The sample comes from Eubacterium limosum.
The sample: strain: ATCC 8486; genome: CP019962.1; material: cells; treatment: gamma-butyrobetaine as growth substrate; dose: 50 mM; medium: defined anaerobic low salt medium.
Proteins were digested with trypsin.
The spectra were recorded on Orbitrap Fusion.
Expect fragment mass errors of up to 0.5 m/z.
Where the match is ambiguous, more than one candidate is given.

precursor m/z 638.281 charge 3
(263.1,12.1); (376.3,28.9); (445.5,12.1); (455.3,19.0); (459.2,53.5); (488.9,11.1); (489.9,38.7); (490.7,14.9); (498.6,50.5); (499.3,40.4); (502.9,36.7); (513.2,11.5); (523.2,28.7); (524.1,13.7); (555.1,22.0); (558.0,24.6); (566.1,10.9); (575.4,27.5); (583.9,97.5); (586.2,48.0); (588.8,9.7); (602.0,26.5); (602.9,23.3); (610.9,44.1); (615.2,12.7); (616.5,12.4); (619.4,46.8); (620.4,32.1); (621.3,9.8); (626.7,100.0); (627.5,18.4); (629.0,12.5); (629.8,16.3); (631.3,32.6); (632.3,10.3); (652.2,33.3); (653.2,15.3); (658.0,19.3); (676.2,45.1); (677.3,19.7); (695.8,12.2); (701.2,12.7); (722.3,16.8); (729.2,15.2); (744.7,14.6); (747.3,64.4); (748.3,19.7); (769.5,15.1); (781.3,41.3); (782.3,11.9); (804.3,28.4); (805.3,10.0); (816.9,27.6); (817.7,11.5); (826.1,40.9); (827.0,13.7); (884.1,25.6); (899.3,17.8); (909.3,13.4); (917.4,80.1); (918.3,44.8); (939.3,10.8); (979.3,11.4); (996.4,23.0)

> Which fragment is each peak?
376.3 -> y3 +DNK; 523.2 -> y4 +F; 652.2 -> y5 +E; 781.3 -> y6 +E; 909.3 -> y7 +Q; 455.3 -> y7++; 996.4 -> y8 +S; 498.6 -> y8++; 583.9 -> y10++ +GL; 619.4 -> y11++ +A; 826.1 -> y14++ +YSY; 263.1 -> b2 +FD; 513.2 -> b4 +YS; 676.2 -> b5 +Y; 747.3 -> b6 +A; 804.3 -> b7 +G; 917.4 -> b8 +L; 459.2 -> b8++; 502.9 -> b9++ +S; 631.3 -> b11++ +QE; 695.8 -> b12++ +E; 769.5 -> b13++ +F; 979.3 -> y8-NH3; 729.2 -> b6-H2O; 653.2 -> y5 M+1; 677.3 -> b5 M+1; 748.3 -> b6 M+1; 782.3 -> y6 M+1; 805.3 -> b7 M+1; 918.3 -> b8 M+1

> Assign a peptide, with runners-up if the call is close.
FDYSYAGLSQEEFDNK
Reliability: firm

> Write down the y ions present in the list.
y3, y4, y5, y6, y7, y8, y10, y11 and y14.

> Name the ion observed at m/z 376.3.
The peak at m/z 376.3 is y3: the last 3 residues (DNK), charge 1+.

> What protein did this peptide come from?
Glucose-6-phosphate isomerase (pgi, A0AAC9W4A1), residues 5 to 20.